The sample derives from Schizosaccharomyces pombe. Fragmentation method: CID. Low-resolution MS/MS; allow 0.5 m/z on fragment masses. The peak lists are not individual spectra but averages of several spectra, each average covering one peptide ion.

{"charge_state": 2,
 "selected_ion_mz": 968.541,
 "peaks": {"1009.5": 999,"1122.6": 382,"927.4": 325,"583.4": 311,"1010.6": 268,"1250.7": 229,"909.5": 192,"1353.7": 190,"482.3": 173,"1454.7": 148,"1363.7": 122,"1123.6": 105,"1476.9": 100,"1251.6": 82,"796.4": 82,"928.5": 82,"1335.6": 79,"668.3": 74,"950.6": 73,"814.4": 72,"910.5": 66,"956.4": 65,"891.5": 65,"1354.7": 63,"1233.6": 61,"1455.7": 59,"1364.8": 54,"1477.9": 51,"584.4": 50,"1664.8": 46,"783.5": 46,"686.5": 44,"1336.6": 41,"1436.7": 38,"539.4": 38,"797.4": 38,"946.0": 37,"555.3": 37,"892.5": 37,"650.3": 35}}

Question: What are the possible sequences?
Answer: TSDGVLLQLPETVTPLPR (confidence 0.99)

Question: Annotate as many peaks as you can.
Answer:
m/z 482.3: y4
m/z 583.4: y5 +T
m/z 783.5: y7 +TV
m/z 1009.5: y9 +PE
m/z 1122.6: y10 +L
m/z 1250.7: y11 +Q
m/z 1363.7: y12 +L
m/z 1476.9: y13 +L
m/z 686.5: b7
m/z 814.4: b8 +Q
m/z 927.4: b9 +L
m/z 1353.7: b13
m/z 1454.7: b14 +T
m/z 1664.8: b16 +PL
m/z 1233.6: y11-NH3
m/z 555.3: b6-H2O
m/z 668.3: b7-H2O
m/z 796.4: b8-H2O
m/z 909.5: b9-H2O
m/z 1335.6: b13-H2O
m/z 1436.7: b14-H2O
m/z 584.4: y5 isotope
m/z 928.5: b9 isotope
m/z 1010.6: y9 isotope
m/z 1123.6: y10 isotope
m/z 1251.6: y11 isotope
m/z 1354.7: b13 isotope
m/z 1364.8: y12 isotope
m/z 1455.7: b14 isotope
m/z 1477.9: y13 isotope

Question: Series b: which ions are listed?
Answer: b7, b8, b9, b13, b14 and b16.

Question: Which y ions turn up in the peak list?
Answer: y4, y5, y7, y9, y10, y11, y12 and y13.

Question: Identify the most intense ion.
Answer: m/z 1009.5 corresponds to y9, i.e. the last 9 residues (PETVTPLPR), charge 1+.

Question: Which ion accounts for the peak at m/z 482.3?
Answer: m/z: 482.3 | Ion: y4 | Description: the last 4 residues (PLPR), charge 1+